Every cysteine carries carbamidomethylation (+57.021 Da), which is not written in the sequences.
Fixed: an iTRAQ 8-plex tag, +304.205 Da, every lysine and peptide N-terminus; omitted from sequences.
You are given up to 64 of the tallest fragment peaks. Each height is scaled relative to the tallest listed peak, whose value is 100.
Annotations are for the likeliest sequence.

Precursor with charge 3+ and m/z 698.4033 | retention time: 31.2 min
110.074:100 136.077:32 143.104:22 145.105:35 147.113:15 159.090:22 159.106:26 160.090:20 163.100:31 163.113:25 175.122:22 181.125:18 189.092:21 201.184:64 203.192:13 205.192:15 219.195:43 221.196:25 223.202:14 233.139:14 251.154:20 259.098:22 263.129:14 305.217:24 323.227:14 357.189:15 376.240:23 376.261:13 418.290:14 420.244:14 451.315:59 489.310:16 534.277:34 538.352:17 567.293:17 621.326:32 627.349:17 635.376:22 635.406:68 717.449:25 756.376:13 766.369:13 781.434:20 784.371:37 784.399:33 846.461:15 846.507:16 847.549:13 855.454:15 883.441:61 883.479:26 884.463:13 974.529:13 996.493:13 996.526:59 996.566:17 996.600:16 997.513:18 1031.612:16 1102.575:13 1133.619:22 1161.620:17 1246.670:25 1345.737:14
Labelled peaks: 451.315 (y1) | 538.352 (y2) | 635.406 (y3) | 847.549 (y5) | 534.277 (b2) | 784.371 (b4) | 883.441 (b5) | 996.526 (b6) | 567.293 (b7^2+) | 1246.670 (b8) | 1345.737 (b9) | 766.369 (b4-18) | 756.376 (a4) | 110.074 (immonium H) | 136.077 (immonium Y)
Putative peptide: NDSYVLHLVLPSK, probability 99%
Modified residues: only the fixed ones
Formula: C82[13C]14H157N23[15N]2O26
Matched intensity: 36%
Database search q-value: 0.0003
Measured neutral mass: 2092.188 Da

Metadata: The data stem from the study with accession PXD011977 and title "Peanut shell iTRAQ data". The sample material stems from Arachis hypogaea. The sample: run type: fraction series; material: shell; extract: high-pH reversed-phase peptide fraction; itraq channels: mixed treatment conditions. Digestion protease: trypsin. Instrument of acquisition: TripleTOF 5600.